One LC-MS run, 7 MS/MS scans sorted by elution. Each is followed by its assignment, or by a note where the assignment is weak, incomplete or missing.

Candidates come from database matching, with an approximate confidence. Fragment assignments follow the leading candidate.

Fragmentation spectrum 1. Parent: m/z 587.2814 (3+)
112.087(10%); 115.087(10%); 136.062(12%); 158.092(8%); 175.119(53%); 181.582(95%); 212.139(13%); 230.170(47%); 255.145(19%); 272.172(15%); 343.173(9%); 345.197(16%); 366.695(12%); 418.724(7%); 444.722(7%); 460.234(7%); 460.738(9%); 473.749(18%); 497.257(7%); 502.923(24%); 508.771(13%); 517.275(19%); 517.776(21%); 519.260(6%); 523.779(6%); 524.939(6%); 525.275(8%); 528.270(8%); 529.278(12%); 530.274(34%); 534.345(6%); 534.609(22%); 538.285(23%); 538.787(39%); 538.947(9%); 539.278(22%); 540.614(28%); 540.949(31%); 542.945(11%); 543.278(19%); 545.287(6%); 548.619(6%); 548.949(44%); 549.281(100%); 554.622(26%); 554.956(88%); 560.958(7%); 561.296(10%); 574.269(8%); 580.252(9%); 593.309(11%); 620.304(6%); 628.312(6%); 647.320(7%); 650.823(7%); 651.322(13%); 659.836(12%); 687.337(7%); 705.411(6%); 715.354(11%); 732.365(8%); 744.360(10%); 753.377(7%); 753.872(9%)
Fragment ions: 175.119 is y1 +R | 272.172 is y2 +P | 561.296 is y5 +STT | 345.197 is b1 +[TMT6plex]-D | 519.260 is b3 +SS | 366.695 is b5^2 +GR | 158.092 is y1-NH3 | 255.145 is y2-NH3 | 715.354 is b5-NH3 | 444.722 is b7-H3PO4^2 | 554.622 is p-H3PO4^3 | 112.087 is immonium R-NH3 | 230.170 is cleaved tag
Peptide candidates:
- [TMT6plex]-DSSGRSS[Phospho]GRSTTPR (35%)
- [TMT6plex]-DSSGRS[Phospho]SGRSTTPR (30%)
- [TMT6plex]-DSSGRSSGRSTT[Phospho]PR (15%)
- [TMT6plex]-DSSGRSSGRS[Phospho]TTPR (5%)
- another sequence or form (15%)
Protein: Early transcribed membrane protein 10.2 (PF3D7_1033200, Q8IJ76) | Observed mass: 1758.822 Da

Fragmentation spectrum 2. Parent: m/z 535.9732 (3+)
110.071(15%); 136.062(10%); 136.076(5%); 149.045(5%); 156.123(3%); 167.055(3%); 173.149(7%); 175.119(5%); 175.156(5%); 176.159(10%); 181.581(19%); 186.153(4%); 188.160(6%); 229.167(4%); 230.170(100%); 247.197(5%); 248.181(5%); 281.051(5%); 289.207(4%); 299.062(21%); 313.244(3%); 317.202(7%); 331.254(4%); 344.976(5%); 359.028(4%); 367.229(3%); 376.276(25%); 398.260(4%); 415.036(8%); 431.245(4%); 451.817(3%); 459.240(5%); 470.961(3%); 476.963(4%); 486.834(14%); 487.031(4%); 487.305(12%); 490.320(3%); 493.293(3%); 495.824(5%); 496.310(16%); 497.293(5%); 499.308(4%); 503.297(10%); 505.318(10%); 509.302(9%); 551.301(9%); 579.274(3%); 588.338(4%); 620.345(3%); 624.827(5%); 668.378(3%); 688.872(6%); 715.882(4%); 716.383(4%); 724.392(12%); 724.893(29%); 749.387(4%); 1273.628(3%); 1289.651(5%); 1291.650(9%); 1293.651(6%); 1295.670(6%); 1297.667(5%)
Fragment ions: none
Peptide candidates: none found
Observed mass: 1604.898 Da

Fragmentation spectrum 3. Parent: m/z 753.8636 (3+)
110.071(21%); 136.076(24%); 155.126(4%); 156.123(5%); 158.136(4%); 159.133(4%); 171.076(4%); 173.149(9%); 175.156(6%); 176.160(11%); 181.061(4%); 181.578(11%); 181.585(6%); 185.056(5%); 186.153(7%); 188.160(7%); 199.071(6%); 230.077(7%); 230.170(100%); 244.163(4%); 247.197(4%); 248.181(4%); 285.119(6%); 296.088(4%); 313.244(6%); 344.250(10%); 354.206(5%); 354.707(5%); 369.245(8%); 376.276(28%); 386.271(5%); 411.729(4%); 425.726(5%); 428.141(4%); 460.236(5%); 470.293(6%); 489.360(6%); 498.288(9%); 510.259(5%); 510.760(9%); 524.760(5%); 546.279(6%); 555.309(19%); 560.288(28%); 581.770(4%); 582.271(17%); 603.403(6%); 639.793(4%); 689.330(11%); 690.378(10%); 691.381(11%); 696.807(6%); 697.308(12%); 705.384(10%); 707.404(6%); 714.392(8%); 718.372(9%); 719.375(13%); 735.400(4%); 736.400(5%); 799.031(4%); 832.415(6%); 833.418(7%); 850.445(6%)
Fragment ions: none
Peptide candidates: none found
Observed mass: 2258.569 Da

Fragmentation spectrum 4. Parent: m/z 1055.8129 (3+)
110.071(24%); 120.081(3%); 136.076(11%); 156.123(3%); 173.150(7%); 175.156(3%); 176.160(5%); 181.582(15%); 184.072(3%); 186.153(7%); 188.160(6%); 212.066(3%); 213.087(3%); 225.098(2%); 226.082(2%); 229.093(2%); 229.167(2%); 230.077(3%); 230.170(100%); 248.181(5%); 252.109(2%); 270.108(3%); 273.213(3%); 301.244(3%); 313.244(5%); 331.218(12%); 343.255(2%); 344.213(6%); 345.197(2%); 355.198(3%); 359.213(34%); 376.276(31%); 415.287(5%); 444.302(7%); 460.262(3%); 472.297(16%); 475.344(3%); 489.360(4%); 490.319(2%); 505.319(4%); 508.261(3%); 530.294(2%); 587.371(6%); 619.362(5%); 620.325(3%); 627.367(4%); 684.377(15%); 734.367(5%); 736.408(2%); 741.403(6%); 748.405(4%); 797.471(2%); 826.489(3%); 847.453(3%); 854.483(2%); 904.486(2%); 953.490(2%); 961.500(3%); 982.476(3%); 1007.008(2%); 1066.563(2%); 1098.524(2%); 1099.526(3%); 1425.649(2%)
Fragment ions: 376.276 is y1 +K[TMT6plex] | 505.319 is y2 +E | 619.362 is y3 +N | 748.405 is y4 +E | 344.213 is b1 +[TMT6plex]-N | 620.325 is b3 +FE | 734.367 is b4 +N | 847.453 is b5 +I | 961.500 is b6 +N | 120.081 is immonium F | 230.170 is cleaved tag
Peptide candidates:
- [TMT6plex]-NFENINS[Phospho]QTC[Carbamidomethyl]TNDIDENVENEK[TMT6plex] (50%)
- [TMT6plex]-NFENINSQT[Phospho]C[Carbamidomethyl]TNDIDENVENEK[TMT6plex] (15%)
- [TMT6plex]-NFENINSQTC[Carbamidomethyl]T[Phospho]NDIDENVENEK[TMT6plex] (15%)
- another sequence or form (20%)
Protein: Phosphoglycerate mutase, putative (PF3D7_0310300, C0H469) | Observed mass: 3164.417 Da

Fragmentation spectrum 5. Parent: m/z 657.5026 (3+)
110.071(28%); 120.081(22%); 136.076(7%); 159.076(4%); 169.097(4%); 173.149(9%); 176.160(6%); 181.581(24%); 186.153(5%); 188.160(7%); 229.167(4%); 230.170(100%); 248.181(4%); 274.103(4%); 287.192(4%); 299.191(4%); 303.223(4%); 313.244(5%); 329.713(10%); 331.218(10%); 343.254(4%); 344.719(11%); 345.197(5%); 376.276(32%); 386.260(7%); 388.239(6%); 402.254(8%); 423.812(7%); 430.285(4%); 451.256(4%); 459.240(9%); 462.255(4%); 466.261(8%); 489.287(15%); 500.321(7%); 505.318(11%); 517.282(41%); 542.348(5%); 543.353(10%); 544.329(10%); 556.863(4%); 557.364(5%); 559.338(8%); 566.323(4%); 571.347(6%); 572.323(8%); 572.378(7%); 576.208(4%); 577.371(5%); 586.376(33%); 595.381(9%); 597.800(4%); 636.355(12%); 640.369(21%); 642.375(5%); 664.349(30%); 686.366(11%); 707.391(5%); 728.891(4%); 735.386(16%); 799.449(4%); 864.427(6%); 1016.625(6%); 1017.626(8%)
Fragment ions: none
Peptide candidates: not identified
Observed mass: 1969.486 Da

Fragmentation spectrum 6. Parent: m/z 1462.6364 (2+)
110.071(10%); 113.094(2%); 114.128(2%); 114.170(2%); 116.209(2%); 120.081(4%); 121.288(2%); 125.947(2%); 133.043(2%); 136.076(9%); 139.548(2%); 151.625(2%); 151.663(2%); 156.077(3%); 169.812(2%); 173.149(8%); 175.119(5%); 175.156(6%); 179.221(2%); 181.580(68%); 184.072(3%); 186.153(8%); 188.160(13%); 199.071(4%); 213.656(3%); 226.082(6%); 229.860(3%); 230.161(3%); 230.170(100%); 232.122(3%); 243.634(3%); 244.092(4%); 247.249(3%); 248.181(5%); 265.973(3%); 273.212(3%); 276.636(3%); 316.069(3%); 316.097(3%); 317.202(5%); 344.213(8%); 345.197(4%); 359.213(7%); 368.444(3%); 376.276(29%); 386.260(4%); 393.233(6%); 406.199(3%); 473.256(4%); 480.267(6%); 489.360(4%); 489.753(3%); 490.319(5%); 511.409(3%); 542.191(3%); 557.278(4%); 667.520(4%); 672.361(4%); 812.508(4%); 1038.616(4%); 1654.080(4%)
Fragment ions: none
Peptide candidates: unknown
Observed mass: 2923.258 Da

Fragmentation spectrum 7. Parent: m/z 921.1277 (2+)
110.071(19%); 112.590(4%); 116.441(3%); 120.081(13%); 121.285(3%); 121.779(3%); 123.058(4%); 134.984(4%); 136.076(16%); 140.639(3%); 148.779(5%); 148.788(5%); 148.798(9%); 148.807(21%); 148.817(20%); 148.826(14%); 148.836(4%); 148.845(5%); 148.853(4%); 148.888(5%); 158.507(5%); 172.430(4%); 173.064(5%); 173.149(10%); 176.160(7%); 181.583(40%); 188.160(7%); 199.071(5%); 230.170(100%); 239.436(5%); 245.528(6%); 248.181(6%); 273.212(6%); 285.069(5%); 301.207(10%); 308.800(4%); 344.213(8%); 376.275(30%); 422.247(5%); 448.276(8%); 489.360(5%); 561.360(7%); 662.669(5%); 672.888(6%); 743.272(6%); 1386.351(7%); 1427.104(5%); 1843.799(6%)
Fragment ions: none
Peptide candidates: unidentified
Observed mass: 1840.241 Da

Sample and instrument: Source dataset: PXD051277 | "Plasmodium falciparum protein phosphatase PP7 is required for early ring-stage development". Sample from Plasmodium falciparum 3D7. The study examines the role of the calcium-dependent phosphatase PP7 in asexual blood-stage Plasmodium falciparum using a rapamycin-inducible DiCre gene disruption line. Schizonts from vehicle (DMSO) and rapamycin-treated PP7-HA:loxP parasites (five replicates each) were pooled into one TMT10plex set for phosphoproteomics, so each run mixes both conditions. The sample: strain: 3D7 DiCre PP7-HA:loxP; material: schizonts (saponin-lysed parasite pellet); medium: RPMI 1640 with Albumax II in human erythrocytes; extract: SMOAC phosphopeptide enrichment, basic reversed-phase fractionation; tmt channels: vehicle (DMSO) vs rapamycin-induced PP7 disruption, 5 each; fraction: fraction 4. Digested with trypsin. Acquisition details: instrument Orbitrap Eclipse, fragmentation HCD.